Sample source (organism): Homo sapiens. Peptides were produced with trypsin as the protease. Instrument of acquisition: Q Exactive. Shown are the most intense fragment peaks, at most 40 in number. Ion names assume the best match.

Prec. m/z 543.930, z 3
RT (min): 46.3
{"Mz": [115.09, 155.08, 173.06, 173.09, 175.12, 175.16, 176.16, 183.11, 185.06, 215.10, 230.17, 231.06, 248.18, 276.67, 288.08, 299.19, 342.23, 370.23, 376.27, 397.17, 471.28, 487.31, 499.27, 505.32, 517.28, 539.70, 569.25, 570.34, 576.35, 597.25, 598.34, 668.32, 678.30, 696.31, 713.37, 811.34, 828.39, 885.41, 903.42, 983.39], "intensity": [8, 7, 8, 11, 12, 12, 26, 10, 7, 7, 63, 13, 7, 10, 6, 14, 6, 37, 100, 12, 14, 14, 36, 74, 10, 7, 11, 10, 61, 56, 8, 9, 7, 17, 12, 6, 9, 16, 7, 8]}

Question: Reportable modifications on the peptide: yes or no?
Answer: Yes, this peptide has a TMT 6/10/11-plex tag on the N-terminus, phosphorylation on S1 and a TMT 6/10/11-plex tag on K11.

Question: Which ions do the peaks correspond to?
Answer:
* 376.27 = y1
* 505.32 = y2
* 230.17 = whole tag
* 576.35 = y3
* 597.25 = b3
* 370.23 = b2-H3PO4
* 499.27 = b3-H3PO4
* 696.31 = b4
* 885.41 = b7-H3PO4
* 487.31 = y2-H2O
* 231.06 = internal DD
* 397.17 = b1
* 713.37 = b5-H3PO4
* 569.25 = a3
* 668.32 = a4
* 828.39 = b6-H3PO4
* 173.06 = internal DG
* 983.39 = b7
* 598.34 = b4-H3PO4
* 678.30 = b4-H2O
* 215.10 = internal VD
* 811.34 = b5
* 288.08 = internal DDG

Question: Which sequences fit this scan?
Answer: [+229.1629]-S[+79.9663]AEVDDGAAEK[+229.1629]
Assignment confidence: 0.99

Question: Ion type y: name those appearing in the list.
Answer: y1, y2 and y3.

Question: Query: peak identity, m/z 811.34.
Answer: m/z 811.34 is b5: the first 5 residues (SAEVD), charge 1+.